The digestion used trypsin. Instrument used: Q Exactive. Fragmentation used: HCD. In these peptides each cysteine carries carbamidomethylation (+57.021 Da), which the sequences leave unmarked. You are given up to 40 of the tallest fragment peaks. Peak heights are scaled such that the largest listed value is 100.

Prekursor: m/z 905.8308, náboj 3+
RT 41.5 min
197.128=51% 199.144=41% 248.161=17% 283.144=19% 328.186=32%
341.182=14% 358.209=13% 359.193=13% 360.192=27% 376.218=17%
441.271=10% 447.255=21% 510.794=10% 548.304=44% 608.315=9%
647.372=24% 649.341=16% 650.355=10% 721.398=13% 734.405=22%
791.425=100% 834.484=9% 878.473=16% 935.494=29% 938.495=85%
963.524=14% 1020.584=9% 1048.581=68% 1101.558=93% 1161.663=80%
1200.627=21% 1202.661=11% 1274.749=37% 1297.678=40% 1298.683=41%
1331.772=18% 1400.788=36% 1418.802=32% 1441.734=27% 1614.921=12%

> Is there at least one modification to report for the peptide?
None to report.

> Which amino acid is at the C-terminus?
K (lysine).

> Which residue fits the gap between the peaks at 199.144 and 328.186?
Between the peaks lies a gap of 129.042, matching glutamate (E), for which the residue mass is 129.043.

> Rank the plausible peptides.
VVELAASAHGIIIGSPVYFGSVTAQTK
Certainty: 99%

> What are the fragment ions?
197.128 → int(PV)
199.144 → b2
248.161 → y2
328.186 → b3
341.182 → int(GSPV)
358.209 → y3-H2O
359.193 → y3-NH3
360.192 → int(PVY)
376.218 → y3
441.271 → b4
447.255 → y4
548.304 → y5
647.372 → y6
649.341 → y12++
734.405 → y7
791.425 → y8
878.473 → b9
935.494 → b10
938.495 → y9
1020.584 → a11
1048.581 → b11
1101.558 → y10
1161.663 → b12
1200.627 → y11
1274.749 → b13
1297.678 → y12
1298.683 → y12 13C
1331.772 → b14
1400.788 → b15-H2O
1418.802 → b15
1441.734 → y14
1614.921 → b17

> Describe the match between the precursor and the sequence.
Error +2.3 ppm vs. calculated m/z 905.8287.

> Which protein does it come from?
Flavodoxin family protein (HA285_08325, A0A7J4MXX5, Methanothermobacter thermautotrophicus), residues 69 to 95.

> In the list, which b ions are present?
b2, b3, b4, b9, b10, b11, b12, b13, b14, b15 and b17.

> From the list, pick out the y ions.
y2, y3, y4, y5, y6, y7, y8, y9, y10, y11, y12 and y14.